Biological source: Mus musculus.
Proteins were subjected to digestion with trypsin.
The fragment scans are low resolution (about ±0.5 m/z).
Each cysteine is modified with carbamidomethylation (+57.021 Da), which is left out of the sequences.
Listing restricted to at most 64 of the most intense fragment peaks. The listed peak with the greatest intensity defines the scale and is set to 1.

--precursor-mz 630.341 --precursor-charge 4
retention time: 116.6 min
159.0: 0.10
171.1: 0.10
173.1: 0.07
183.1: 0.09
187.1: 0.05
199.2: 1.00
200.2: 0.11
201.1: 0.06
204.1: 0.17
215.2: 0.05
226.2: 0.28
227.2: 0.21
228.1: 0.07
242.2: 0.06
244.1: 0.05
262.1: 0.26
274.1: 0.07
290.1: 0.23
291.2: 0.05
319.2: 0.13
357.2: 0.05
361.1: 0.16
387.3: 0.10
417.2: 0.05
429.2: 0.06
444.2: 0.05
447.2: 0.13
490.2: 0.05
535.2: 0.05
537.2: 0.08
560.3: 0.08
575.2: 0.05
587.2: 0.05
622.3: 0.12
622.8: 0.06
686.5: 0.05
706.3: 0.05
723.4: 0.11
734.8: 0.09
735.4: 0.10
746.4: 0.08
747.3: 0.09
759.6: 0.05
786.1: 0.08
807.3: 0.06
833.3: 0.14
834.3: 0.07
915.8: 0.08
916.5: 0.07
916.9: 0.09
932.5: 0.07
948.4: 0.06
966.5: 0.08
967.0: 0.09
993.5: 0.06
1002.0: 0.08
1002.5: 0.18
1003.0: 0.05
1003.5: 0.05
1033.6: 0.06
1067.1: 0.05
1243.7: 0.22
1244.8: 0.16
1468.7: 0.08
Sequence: LICEATNFTPKPITVSWLKDGK (0.99)
Chemical formula: C115H184N28O33S | Precursor neutral mass: 2517.335 Da | Residues whose order the peaks leave open: L1-C3, N7-T9, P12-I13, T14-V15, G21-K22
Matched peaks: [(159.0, "immonium W"), (187.1, "y2-NH3"), (199.2, "a2"), (204.1, "y2"), (319.2, "y3"), (387.3, "b3"), (417.2, "y7^2+"), (429.2, "y4-H2O"), (447.2, "y4"), (560.3, "y5"), (587.2, "b5"), (622.3, "y11^2+"), (686.5, "y12^2+"), (735.4, "y13^2+"), (746.4, "y6"), (833.3, "y7"), (834.3, "y7 M+1"), (915.8, "y16^2+"), (967.0, "y17^2+"), (1002.5, "y18^2+"), (1033.6, "y9"), (1243.7, "y11"), (1244.8, "y11 M+1"), (1468.7, "y13 or b13-NH3")]